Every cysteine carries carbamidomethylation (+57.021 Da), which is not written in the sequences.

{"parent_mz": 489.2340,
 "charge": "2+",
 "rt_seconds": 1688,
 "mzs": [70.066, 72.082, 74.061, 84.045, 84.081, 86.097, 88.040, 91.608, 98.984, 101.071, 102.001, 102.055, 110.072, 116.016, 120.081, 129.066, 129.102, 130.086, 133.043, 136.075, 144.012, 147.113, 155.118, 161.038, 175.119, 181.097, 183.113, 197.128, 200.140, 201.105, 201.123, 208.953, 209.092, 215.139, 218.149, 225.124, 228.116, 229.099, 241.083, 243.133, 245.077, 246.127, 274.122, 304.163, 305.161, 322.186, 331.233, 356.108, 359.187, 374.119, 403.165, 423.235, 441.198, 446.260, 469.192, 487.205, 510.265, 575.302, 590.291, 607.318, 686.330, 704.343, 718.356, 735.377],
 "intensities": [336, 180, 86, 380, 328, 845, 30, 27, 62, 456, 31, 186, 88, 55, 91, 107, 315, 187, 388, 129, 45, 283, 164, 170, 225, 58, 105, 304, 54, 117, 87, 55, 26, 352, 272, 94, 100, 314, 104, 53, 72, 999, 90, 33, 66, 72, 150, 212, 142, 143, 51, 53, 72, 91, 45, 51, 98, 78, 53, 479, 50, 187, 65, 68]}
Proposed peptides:
1. CLEEDLAK [99%]
Monoisotopic mass: 976.4535 Da | Error: -0.1 ppm | Matched intensity: 51% | Residues whose order the peaks leave open: C1-L2
What each peak is:
84.05 imm E-H2O
84.08 imm K-NH3
86.10 imm L/I
88.04 imm D
102.06 imm E
129.10 y1-H2O+
130.09 y1-NH3+
133.04 a1+
147.11 y1+
200.14 y2-H2O+
201.12 y2-NH3+
218.15 y2+
246.13 a2+
274.12 b2+
331.23 y3+
356.11 EED-H2O internal
374.12 EED internal
403.17 b3+
446.26 y4+
487.21 LEED internal
575.30 y5+
686.33 y6-H2O+
704.34 y6+

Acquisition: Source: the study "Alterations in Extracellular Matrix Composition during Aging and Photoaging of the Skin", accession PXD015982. This one is from Homo sapiens. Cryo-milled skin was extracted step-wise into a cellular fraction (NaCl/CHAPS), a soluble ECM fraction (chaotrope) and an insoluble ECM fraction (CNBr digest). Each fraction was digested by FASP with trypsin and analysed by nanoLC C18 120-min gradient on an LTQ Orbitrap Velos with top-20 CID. Protein digestion was performed with trypsin. Instrument for these spectra: LTQ Orbitrap Velos.